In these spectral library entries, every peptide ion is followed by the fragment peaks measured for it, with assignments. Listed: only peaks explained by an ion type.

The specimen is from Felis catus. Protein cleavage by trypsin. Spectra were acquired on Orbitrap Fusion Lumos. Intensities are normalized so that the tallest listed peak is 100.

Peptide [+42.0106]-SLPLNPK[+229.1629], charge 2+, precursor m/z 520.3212
102.055 : 2% a(1)
183.149 : 27% int. LP-28
211.144 : 22% int. LP
225.123 : 6% b(2)-18
228.134 : 2% int. LN
230.170 : 13% intact tag
243.133 : 3% b(2)
312.192 : 1% a(3)
325.186 : 29% int. PLN
340.186 : 8% b(3)
376.275 : 29% y(1)
390.744 : 2% y(5)-17(2+)
399.257 : 11% y(5)(2+)
438.269 : 1% int. LPLN
473.327 : 100% y(2)
569.360 : 4% y(3)-18
570.344 : 2% y(3)-17
587.369 : 36% y(3)
683.430 : 2% y(4)-17
700.453 : 11% y(4)
797.504 : 11% y(5)
Confidence: high

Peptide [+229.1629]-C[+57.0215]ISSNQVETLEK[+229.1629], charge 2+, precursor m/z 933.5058
230.170 : 93% intact tag
376.274 : 54% y(1)
390.200 : 100% b(1)
475.291 : 19% a(2)
503.285 : 48% b(2)
505.315 : 24% y(2)
677.348 : 24% b(4)
719.448 : 43% y(4)
848.491 : 43% y(5)
901.444 : 79% b(6)-18
919.448 : 51% b(6)
924.497 : 44% precursor-18(2+)
924.986 : 47% precursor-17(2+)
947.558 : 24% y(6)
1147.557 : 32% b(8)
1363.727 : 21% y(10)
1476.817 : 28% y(11)
Confidence: high